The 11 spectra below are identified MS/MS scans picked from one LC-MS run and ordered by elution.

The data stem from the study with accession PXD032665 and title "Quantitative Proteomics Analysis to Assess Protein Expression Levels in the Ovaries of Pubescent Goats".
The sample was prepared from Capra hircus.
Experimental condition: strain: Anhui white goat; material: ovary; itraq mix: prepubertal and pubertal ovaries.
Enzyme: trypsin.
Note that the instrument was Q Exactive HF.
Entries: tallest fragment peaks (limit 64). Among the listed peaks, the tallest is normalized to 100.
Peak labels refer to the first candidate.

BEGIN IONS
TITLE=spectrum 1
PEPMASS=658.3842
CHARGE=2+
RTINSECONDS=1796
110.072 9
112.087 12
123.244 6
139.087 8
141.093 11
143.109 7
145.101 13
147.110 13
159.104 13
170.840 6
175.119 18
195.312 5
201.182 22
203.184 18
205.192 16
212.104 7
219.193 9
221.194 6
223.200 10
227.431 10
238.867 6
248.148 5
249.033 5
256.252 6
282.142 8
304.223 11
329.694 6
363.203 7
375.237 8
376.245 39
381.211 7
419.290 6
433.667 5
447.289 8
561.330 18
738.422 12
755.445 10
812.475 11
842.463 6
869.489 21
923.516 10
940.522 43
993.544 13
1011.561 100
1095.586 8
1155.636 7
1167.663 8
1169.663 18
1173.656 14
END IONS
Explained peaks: y1 175.119 | y3 375.237 | y6++ 329.694 | y8 812.475 | y9 869.489 | y10 940.522 | b1 376.245 | b2 447.289 | b4 561.330 | b6 755.445 | b7 842.463 | y7-NH3 738.422 | b8-H2O 923.516 | a2 419.290 | int(GGP) 212.104 | immonium R-NH3 112.087
Rank 1: (+304.21)-AAGGPPSVISR (very strong)
Elemental formula: C50[13C]7H98N17[15N]O17
Intensity explained: 36%
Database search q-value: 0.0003

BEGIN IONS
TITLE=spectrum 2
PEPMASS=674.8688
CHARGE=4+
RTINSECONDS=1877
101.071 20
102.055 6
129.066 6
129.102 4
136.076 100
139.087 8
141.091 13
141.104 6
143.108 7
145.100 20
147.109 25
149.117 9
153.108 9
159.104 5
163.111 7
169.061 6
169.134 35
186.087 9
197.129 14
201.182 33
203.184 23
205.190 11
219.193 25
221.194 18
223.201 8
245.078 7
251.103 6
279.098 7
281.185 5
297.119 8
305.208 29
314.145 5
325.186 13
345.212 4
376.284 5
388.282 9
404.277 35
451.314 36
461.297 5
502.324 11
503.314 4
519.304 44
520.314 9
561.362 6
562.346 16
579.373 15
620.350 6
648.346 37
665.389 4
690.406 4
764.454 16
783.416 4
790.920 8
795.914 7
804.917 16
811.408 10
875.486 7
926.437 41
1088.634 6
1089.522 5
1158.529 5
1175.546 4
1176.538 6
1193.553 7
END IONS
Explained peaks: y1 451.314 | y2 579.373 | y4 764.454 | y7 1088.634 | b1 404.277 | b2 519.304 | b3 648.346 | b4 811.408 | b5 926.437 | b7 1176.538 | b8++ 804.917 | y2-H2O 561.362 | y2-NH3 562.346 | y3-NH3 690.406 | y5-NH3 875.486 | b7-H2O 1158.529 | b8-H2O++ 795.914 | a1 376.284 | a3 620.350 | a4 783.416 | int(PV-CO) 169.134 | int(QG) 186.087 | int(PV) 197.129 | int(DE) 245.078 | int(YS) 251.103 | int(YD) 279.098 | int(QGQ) 314.145 | int(PVQ) 325.186 | immonium Q 101.071 | immonium E 102.055 | immonium Y 136.076 | intact tag 305.208
Rank 1: (+304.21)-VDEYDYSK(+304.21)PVQGQQK(+304.21) (very strong)
Elemental formula: C99[13C]21H190N29[15N]3O37
Intensity explained: 64%
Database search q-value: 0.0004

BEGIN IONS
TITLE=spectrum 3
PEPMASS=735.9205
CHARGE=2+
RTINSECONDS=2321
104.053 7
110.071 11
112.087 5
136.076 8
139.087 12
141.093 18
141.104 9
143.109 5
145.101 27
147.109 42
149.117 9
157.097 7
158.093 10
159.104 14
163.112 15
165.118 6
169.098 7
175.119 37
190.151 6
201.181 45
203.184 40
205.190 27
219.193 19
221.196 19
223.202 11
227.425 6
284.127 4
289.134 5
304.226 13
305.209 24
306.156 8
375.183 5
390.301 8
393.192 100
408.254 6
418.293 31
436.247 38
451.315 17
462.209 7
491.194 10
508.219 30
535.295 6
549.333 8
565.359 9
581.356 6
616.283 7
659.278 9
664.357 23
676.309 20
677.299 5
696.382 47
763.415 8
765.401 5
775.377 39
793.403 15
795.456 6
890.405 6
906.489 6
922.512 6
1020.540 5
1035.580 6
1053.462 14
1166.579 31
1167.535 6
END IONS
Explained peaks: y1 451.315 | y2 565.359 | y5 922.512 | y6 1035.580 | b1 436.247 | b2 549.333 | b3 664.357 | b4 793.403 | b5 906.489 | b6 1020.540 | b4-H2O 775.377 | a1 408.254 | immonium M 104.053 | intact tag 305.209
Rank 1: (+304.21)-MIDELNK(+304.21) (strong)
Elemental formula: C50[13C]14H111N15[15N]2O19S
Intensity explained: 20%
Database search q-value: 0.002

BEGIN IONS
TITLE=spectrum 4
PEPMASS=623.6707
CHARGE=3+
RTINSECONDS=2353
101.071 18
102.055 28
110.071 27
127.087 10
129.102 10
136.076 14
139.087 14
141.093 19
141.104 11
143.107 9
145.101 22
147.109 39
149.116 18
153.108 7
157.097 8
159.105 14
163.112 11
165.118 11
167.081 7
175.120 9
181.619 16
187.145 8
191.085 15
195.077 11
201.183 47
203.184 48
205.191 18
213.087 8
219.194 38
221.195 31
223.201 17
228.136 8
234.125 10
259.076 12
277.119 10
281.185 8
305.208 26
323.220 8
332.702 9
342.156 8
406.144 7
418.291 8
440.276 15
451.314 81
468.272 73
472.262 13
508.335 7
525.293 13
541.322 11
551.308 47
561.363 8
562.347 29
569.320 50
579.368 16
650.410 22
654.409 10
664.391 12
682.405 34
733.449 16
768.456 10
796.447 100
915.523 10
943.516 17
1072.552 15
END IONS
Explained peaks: y1 451.314 | y2 579.368 | y3 650.410 | b1 468.272 | b2 569.320 | b3 682.405 | b4 796.447 | b5 943.516 | b6 1072.552 | y2-H2O 561.363 | y2-NH3 562.347 | y4-CH4SO 733.449 | b2-H2O 551.308 | b3-H2O 664.391 | a1 440.276 | a2 541.322 | a3 654.409 | a4 768.456 | a5 915.523 | immonium Q 101.071 | immonium E 102.055 | immonium Y 136.076 | intact tag 305.208
Rank 1: (+304.21)-YTLNFEM(+15.99)AQK(+304.21) (very strong)
Elemental formula: C70[13C]14H133N19[15N]2O24S
Intensity explained: 51%
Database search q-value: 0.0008

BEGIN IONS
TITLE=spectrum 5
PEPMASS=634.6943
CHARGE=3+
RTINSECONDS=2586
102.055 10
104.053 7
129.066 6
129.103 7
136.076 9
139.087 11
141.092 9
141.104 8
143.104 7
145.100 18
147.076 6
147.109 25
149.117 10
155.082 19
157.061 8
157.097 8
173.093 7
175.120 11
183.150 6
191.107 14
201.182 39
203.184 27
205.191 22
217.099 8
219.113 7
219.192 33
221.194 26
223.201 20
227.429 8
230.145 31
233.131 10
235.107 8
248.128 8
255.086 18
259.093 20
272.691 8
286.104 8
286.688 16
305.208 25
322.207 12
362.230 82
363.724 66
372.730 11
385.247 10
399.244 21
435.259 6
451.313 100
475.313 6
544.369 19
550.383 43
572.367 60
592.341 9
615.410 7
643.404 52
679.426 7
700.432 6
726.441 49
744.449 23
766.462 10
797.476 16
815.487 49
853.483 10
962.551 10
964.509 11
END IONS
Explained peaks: y1 451.313 | y2 550.383 | y3 679.426 | y4 766.462 | y5 853.483 | b1 362.230 | b3 572.367 | b4 643.404 | b5 744.449 | b6 815.487 | b7 962.551 | b5-H2O 726.441 | b6-H2O 797.476 | a3 544.369 | a4 615.410 | int(AT-H2O) 155.082 | int(AT) 173.093 | int(AF) 219.113 | int(FS) 235.107 | immonium E 102.055 | intact tag 305.208
Rank 1: (+304.21)-GPLATAFSSSEVK(+304.21) (very strong)
Elemental formula: C71[13C]14H140N20[15N]2O26
Intensity explained: 49%
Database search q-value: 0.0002

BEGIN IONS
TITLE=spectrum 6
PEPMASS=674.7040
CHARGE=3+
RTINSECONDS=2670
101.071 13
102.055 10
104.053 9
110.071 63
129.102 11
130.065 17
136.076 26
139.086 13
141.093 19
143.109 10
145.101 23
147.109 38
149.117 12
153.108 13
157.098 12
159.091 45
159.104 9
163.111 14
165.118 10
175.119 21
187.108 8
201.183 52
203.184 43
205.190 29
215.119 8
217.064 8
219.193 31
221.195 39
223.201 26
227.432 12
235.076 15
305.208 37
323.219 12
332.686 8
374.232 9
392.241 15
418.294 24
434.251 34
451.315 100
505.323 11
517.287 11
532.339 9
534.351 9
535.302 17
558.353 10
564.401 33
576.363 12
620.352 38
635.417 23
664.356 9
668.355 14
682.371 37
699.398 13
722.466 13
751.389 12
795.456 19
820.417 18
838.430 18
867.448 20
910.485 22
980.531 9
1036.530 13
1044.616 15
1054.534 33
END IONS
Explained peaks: y1 451.315 | y2 564.401 | y4 722.466 | b1 434.251 | b2 535.302 | b3 682.371 | b4 795.456 | b5 910.485 | b7 1054.534 | b2-H2O 517.287 | b3-H2O 664.356 | b7-H2O 1036.530 | immonium E 102.055 | immonium M 104.053
Rank 1: (+304.21)-ETFIDSGVM(+15.99)SAIK(+304.21) (very strong)
Elemental formula: C75[13C]14H148N20[15N]2O28S
Intensity explained: 27%
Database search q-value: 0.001
Likely co-fragmented peptide: (+304.21)-SIDMSWDSVTM(+15.99)K(+304.21), 3+, precursor 675.34. Ions: b3 620.352 | y3 699.398 | b4 751.389 | b5 838.430

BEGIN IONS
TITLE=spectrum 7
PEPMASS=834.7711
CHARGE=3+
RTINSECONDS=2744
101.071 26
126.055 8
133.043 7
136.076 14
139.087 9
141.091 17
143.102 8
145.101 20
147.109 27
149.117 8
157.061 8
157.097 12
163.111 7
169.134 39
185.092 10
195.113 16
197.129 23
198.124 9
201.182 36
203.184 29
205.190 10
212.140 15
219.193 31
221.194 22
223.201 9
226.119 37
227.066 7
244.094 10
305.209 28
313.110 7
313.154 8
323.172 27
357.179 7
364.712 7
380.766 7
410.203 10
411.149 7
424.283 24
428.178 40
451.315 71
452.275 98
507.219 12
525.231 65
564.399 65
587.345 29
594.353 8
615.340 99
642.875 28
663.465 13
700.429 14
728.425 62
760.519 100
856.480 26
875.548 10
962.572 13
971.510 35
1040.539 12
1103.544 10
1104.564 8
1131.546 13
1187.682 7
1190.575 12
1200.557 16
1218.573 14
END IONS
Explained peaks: y1 451.315 | y2 564.399 | y3 663.465 | y4 760.519 | y4++ 380.766 | y5 875.548 | y6 962.572 | y8 1187.682 | y8++ 594.353 | y9++ 642.875 | b1 452.275 | b2 615.340 | b3 728.425 | b4 856.480 | b5 971.510 | b6 1131.546 | b7 1218.573 | b7-H2O 1200.557 | a1 424.283 | a2 587.345 | a3 700.429 | a6 1103.544 | a7 1190.575 | int(SP-CO) 157.097 | int(PV-CO) 169.134 | int(SP) 185.092 | int(PP) 195.113 | int(PV) 197.129 | int(PQ-CO) 198.124 | int(PQ) 226.119 | int(PPQ) 323.172 | int(SPPQ) 410.203 | int(PQSD) 428.178 | int(PPQSD) 525.231 | immonium Q 101.071 | immonium C(cam) 133.043 | immonium Y 136.076 | intact tag 305.209
Rank 1: (+304.21)-FYLQDC(+57.02)SPPQSDPVLK(+304.21) (very strong)
Elemental formula: C99[13C]14H176N26[15N]2O33S
Intensity explained: 77%
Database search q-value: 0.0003

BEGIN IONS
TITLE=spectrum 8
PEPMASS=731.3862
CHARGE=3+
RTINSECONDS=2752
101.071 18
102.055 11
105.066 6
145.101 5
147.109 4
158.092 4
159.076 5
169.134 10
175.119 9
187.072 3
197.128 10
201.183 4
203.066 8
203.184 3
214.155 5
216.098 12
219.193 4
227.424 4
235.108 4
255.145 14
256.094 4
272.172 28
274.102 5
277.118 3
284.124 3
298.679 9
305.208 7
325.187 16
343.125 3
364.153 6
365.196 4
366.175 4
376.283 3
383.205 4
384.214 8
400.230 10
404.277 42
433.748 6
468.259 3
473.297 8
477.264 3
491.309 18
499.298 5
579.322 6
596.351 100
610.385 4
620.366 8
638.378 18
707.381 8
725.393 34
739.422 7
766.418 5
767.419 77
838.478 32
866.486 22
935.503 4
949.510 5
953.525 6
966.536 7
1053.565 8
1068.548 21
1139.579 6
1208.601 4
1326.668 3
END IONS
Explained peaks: y1 175.119 | y2 272.172 | y3 400.230 | y4 499.298 | y5 596.351 | y5++ 298.679 | y6 725.393 | y7 838.478 | y8 966.536 | y9 1053.565 | y12 1326.668 | b1 404.277 | b2 491.309 | b3 638.378 | b4 767.419 | b5 866.486 | b6 953.525 | b7 1068.548 | b8 1139.579 | y1-NH3 158.092 | y2-NH3 255.145 | y3-NH3 383.205 | y5-NH3 579.322 | y6-H2O 707.381 | y8-NH3 949.510 | b2-H2O 473.297 | b3-H2O 620.366 | b6-H2O 935.503 | b9-H2O 1208.601 | a1 376.283 | a3 610.385 | int(AS) 159.076 | int(PV-CO) 169.134 | int(DA) 187.072 | int(PV) 197.128 | int(SD) 203.066 | int(SQ) 216.098 | int(SF) 235.108 | int(SDA-H2O) 256.094 | int(SDA) 274.102 | int(FE) 277.118 | int(PVQ) 325.187 | int(SFE) 364.153 | immonium Q 101.071 | immonium E 102.055
Rank 1: (+304.21)-VSFEVSDASQLEPVQPR (very strong)
Elemental formula: C89[13C]7H154N25[15N]O32
Intensity explained: 88%
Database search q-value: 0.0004

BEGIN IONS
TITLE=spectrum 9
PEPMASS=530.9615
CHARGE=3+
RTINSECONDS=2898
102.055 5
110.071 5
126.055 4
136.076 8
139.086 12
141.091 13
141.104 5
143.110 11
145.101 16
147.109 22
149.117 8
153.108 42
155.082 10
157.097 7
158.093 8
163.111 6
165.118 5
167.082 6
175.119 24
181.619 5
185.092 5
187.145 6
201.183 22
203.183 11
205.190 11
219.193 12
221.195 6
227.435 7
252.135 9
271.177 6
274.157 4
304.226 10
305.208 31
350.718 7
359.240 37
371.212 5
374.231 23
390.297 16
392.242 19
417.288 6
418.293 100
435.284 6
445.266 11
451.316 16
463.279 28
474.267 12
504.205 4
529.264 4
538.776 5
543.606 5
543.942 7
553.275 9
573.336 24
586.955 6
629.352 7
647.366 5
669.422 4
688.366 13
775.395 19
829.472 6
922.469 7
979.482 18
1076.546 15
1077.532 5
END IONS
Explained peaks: y1 175.119 | y3 359.240 | y4 474.267 | y5 573.336 | y6 688.366 | y7 775.395 | y8 922.469 | y9 979.482 | y10 1076.546 | y10++ 538.776 | b1 418.293 | b4 669.422 | y1-NH3 158.093 | y2-NH3 271.177 | a1 390.297 | int(PPG) 252.135
Rank 1: (+304.21)-LPPGFSDVDALR (very strong)
Elemental formula: C65[13C]7H115N18[15N]O21
Intensity explained: 39%
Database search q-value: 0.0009

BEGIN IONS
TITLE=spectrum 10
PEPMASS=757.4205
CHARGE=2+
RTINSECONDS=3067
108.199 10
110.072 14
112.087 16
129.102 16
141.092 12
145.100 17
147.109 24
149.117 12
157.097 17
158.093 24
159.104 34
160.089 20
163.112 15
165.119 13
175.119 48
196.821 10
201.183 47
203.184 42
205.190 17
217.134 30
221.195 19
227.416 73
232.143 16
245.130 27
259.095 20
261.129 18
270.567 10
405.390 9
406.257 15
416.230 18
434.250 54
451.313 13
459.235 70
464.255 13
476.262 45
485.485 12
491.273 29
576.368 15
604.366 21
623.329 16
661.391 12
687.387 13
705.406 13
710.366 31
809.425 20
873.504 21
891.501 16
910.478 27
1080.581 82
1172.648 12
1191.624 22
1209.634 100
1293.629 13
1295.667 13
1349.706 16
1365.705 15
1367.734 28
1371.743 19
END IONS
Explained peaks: y1 175.119 | y2 232.143 | y4 476.262 | y5 623.329 | y6 710.366 | y7 809.425 | y8 910.478 | y10 1080.581 | b1 434.250 | b2 491.273 | b3 604.366 | b4 705.406 | b6 891.501 | y1-NH3 158.093 | y4-NH3 459.235 | b4-H2O 687.387 | b6-H2O 873.504 | a1 406.257 | a3 576.368 | int(FP-CO) 217.134 | int(FP) 245.130 | immonium R-NH3 112.087
Rank 1: (+304.21)-EGLTVSFPFGR (very strong)
Elemental formula: C63[13C]7H108N17[15N]O19
Intensity explained: 45%
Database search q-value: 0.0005
Protein match: Protein RRP5 homolog (PDCD11, A0A8C2R1B4)

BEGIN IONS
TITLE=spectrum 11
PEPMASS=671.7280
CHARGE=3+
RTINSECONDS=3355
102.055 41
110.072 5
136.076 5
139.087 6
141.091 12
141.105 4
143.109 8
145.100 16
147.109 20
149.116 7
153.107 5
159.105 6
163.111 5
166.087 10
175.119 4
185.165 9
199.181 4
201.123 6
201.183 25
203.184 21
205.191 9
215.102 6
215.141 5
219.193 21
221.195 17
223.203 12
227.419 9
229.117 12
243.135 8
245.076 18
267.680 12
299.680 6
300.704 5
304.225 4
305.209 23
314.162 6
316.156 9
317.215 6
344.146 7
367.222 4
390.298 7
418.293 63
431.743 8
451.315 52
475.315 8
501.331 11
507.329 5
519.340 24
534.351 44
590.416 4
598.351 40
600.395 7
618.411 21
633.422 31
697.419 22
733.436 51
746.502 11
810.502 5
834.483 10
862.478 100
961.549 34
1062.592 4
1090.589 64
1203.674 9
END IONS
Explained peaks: y1 451.315 | y2 598.351 | y2++ 299.680 | y3 697.419 | y4 810.502 | b1 418.293 | b2 519.340 | b3 618.411 | b4 733.436 | b5 862.478 | b6 961.549 | b7 1090.589 | b8 1203.674 | y2-CH4SO 534.351 | y2-CH4SO++ 267.680 | y3-CH4SO 633.422 | y4-CH4SO 746.502 | b2-H2O 501.331 | b3-H2O 600.395 | a1 390.298 | a3 590.416 | a5 834.483 | a7 1062.592 | int(TV) 201.123 | int(VD) 215.102 | int(EV) 229.117 | int(EL) 243.135 | int(DE) 245.076 | int(VDE) 344.146 | immonium E 102.055 | intact tag 305.209
Rank 1: (+304.21)-ITVDEVELLVM(+15.99)K(+304.21) (very strong)
Elemental formula: C76[13C]14H157N19[15N]2O27S
Intensity explained: 71%
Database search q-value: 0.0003
Protein match: 26S proteasome non-ATPase regulatory subunit 13 (PSMD13, A0A452DT26)